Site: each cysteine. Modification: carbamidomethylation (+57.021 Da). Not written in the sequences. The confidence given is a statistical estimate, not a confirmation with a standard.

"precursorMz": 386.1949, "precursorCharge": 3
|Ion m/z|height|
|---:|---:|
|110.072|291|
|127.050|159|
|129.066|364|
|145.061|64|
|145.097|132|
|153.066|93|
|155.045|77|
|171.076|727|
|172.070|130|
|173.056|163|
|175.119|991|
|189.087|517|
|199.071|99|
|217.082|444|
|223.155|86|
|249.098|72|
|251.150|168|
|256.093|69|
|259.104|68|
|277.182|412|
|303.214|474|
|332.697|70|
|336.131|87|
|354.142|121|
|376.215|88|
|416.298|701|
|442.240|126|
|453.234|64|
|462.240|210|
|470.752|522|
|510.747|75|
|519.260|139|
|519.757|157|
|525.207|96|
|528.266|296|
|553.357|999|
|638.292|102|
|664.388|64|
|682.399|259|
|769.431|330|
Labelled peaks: 110.07 H immonium; 145.06 internal DG-CO; 172.07 internal GN; 173.06 internal DG; 175.12 y1; 189.09 a2; 199.07 b2-H2O; 217.08 b2; 223.16 internal HL-CO; 251.15 internal HL; 256.09 b3-H2O; 259.10 internal GNS; 277.18 y4 2+; 303.21 y2; 332.70 y5-H2O 2+; 336.13 internal SEH-H2O; 354.14 internal SEH; 376.22 y6-H2O 2+; 416.30 y3; 442.24 y7 2+; 462.24 y8-NH3 2+; 470.75 y8 2+; 519.26 y9-H2O 2+; 519.76 y9-NH3 2+; 528.27 y9 2+; 553.36 y4; 664.39 y5-H2O; 682.40 y5; 769.43 y6
Possible peptides: {"TDGNSEHLKR": "very high"}
PTMs: none; Error: -0.3 ppm; Intensity explained: 81%; Backbone bonds with an ion: 9 of 9; Protein: Vesicular integral-membrane protein VIP36 (LMAN2, Q12907); Organism: Homo sapiens; Observed mass: 1155.563 Da; Order not shown by the fragments: none

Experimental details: organism=Homo sapiens. Fragmentation was carried out by HCD.